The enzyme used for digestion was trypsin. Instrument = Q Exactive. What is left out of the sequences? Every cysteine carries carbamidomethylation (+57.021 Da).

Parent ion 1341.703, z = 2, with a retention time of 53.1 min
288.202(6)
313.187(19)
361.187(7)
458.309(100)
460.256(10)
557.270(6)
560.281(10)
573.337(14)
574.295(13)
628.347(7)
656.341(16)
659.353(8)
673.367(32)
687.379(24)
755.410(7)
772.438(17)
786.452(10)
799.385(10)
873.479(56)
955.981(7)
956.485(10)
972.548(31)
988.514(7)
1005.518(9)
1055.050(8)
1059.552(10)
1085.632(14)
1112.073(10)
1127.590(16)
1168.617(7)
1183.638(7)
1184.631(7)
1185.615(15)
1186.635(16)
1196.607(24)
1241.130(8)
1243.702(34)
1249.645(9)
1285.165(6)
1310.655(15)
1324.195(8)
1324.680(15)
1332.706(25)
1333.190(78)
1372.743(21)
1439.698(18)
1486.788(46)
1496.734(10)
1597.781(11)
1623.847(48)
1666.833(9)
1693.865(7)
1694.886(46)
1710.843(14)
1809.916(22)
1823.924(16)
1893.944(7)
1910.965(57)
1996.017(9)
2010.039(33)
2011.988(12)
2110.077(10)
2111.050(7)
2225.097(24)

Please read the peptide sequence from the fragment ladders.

The precursor at m/z 1341.703, charge 2+, has a neutral mass of 2681.391 Da.

Series: y; read from: C-terminus; start: water plus a proton (19.018):
y2 288.202: +269.184 = a gap that fits L/I + R (order open)
y4 458.309: +170.107 = a gap that fits A + V, or G + L/I (order open)
y5 573.337: +115.028 = D
y6 687.379: +114.042 = N
y7 786.452: +99.073 = V
y8 873.479: +87.027 = S
y9 972.548: +99.069 = V
y10 1085.632: +113.084 = L/I
y12 1243.702: +158.070 = a gap that fits A + S, or G + T (order open)
y13 1372.743: +129.041 = E
y14 1486.788: +114.045 = N
y15 1623.847: +137.059 = H
y16 1694.886: +71.039 = A
y17 1823.924: +129.038 = E
y18 1910.965: +87.041 = S
y19 2010.039: +99.074 = V
The whole peptide (MH+) lies 672.36 above the last y ion, matching a gap that this step does not resolve

b-ion series, N-terminus onward, starting at 1.007 (a proton):
b 313.187: +312.180 = a gap that this step does not resolve
b 460.256: +147.069 = F
b 574.295: +114.039 = N
b 673.367: +99.072 = V
b 772.438: +99.071 = V
b 988.514: +216.076 = a gap that fits D + T, or E + S (order open)
b 1059.552: +71.038 = A
b 1196.607: +137.055 = H
b 1310.655: +114.048 = N
b 1439.698: +129.043 = E
b 1496.734: +57.036 = G
b 1597.781: +101.047 = T
b 1809.916: +212.135 = a gap that fits L/I + V (order open)
b 1996.017: +186.101 = a gap that fits S + V (order open)
b 2110.077: +114.060 = N
b 2225.097: +115.020 = D

What the steps support is {312.180}FNVVSEAHNEGTLVSVND{170.107}{269.184}; they leave the rest open. Mass does not tell L from I, so L stands for either.

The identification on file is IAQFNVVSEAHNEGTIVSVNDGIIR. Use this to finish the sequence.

IAQ accounts for the 312.180 gap (calc. 312.180).
GI accounts for the 170.107 gap (calc. 170.106).
IR accounts for the 269.184 gap (calc. 269.185).
The whole peptide comes to 2681.377 Da, against 2681.391 measured.

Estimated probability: 0.99
Identified fragments: y2 at 288.202, b3 at 313.187, int(FNV) at 361.187, y4 at 458.309, b4 at 460.256, b5-NH3 at 557.270, y5 at 573.337, b5 at 574.295, b6-NH3 at 656.341, b6 at 673.367, y6 at 687.379, b7-NH3 at 755.410, b7 at 772.438, y7 at 786.452, b15++ at 799.385, y8 at 873.479, y18++ at 955.981, y18++ M+1 at 956.485, y9 at 972.548, b9 at 988.514, y19++ at 1005.518, y20++ at 1055.050, b10 at 1059.552, y10 at 1085.632, y21++ at 1112.073, a11 at 1168.617, y22++ at 1185.615, b11 at 1196.607, y23-NH3++ at 1241.130, y12 at 1243.702, y23++ at 1249.645, y24++ at 1285.165, b12 at 1310.655, prec-H2O++ at 1332.706, prec-NH3++ at 1333.190, y13 at 1372.743, b13 at 1439.698, y14 at 1486.788, b14 at 1496.734, b15 at 1597.781, y15 at 1623.847, y16 at 1694.886, b16 at 1710.843, b17 at 1809.916, y17 at 1823.924, y18-NH3 at 1893.944, y18 at 1910.965, b19 at 1996.017, y19 at 2010.039, b20 at 2110.077, b20 M+1 at 2111.050, b21 at 2225.097